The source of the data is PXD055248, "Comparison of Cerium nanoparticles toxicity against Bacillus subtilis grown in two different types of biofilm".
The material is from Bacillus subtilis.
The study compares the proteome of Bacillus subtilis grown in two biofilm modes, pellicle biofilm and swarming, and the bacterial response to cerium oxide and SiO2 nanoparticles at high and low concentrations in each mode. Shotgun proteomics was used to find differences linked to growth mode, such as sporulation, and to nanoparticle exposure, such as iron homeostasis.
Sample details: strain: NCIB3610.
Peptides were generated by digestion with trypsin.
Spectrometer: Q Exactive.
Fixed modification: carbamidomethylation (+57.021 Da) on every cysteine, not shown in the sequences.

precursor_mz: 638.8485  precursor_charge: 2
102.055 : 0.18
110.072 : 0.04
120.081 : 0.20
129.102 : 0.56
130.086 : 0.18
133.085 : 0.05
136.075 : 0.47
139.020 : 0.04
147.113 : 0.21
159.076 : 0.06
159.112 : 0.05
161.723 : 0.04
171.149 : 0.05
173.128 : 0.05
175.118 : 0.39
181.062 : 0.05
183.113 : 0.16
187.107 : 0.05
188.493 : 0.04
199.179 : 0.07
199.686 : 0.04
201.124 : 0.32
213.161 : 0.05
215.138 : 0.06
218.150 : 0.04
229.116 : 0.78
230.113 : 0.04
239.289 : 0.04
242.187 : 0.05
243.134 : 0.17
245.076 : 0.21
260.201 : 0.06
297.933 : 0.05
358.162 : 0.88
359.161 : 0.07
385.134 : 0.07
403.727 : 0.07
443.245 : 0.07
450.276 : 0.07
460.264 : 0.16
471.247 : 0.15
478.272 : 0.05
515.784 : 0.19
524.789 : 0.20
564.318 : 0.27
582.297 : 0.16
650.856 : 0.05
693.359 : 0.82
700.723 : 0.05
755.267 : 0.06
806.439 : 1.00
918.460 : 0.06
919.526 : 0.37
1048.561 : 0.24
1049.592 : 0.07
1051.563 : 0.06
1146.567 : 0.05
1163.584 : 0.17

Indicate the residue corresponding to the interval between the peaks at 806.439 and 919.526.
The gap is 113.087, which matches leucine or isoleucine (L/I), residue mass 113.084.

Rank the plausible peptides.
LDELLENFKR
Est. probability: 99%

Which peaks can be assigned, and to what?
mz,ion
175.118,y1+
450.276,y3+
564.318,y4+
693.359,y5+
806.439,y6+
403.727,y6++
919.526,y7+
460.264,y7++
1048.561,y8+
524.789,y8++
1163.584,y9+
582.297,y9++
229.116,b2+
358.162,b3+
471.247,b4+
515.784,y8-H2O++
1146.567,y9-NH3+
201.124,a2+
443.245,a4+
102.055,imm. E
120.081,imm. F

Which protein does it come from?
Acireductone dioxygenase (mtnD, O31669), residues 89 to 98.

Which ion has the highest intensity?
The peak at m/z 806.439 comes from y6+, that is, the last 6 residues (LENFKR), charge 1+.

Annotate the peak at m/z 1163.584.
m/z 1163.584 represents y9+, namely the last 9 residues (DELLENFKR), charge 1+.

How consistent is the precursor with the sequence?
Expected m/z 638.8484; deviation +0.1 ppm.